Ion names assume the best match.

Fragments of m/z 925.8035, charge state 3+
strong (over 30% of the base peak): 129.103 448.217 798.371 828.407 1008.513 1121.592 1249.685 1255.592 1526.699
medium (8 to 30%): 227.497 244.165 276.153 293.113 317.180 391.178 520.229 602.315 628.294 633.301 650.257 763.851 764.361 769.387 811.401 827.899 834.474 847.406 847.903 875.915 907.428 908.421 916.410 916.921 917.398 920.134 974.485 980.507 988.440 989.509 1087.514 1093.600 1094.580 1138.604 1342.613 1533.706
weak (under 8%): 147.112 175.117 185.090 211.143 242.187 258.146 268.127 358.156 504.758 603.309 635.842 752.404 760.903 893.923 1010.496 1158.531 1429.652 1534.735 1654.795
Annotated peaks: b8 798.371; y15 1526.699; b11 1121.592; b10 1008.513; y8 828.407; y12 1255.592; y1-H2O 129.103; b9(2+) 448.217; b12 1249.685; y6 602.315; y19(2+) 989.509; y9 988.440; a11 1093.600; y2 244.165; b8-NH3(2+) 391.178; y10 1087.514; y19-H2O(2+) 980.507; y16(2+) 827.899; y12(2+) 628.294; b19(2+) 974.485; y15(2+) 763.851; prec-NH3(3+) 920.134; y13 1342.613; b15-NH3(2+) 752.404; IK internal 242.187; b15(2+) 760.903; b10(2+) 504.758; y16 1654.795; y1 147.112; y11 1158.531; y14 1429.652; PL internal 211.143; PS internal 185.090
Possible sequences:
  RPTPGSSDPLIKPSSPAVC[+57.0215]PEPSSSPK [99%]
Calculated mass: 2774.3909 Da | Error: -0.8 ppm | Bonds covered: 15 of 26 | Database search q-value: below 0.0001

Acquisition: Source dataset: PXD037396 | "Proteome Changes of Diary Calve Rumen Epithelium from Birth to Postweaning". In terms of species, the sample is from Bos taurus. Rumen epithelium ground in liquid nitrogen, lysed in urea buffer, reduced, alkylated, acetone precipitated, trypsin digested and C18 desalted. Label-free nanoLC-MS/MS on a C18 column with a Q Exactive HF, data-dependent top-40 HCD. Conditions of this sample: strain: Holstein; material: rumen epithelium. The proteins underwent trypsin digestion. Spectra from Q Exactive HF, fragmentation method HCD.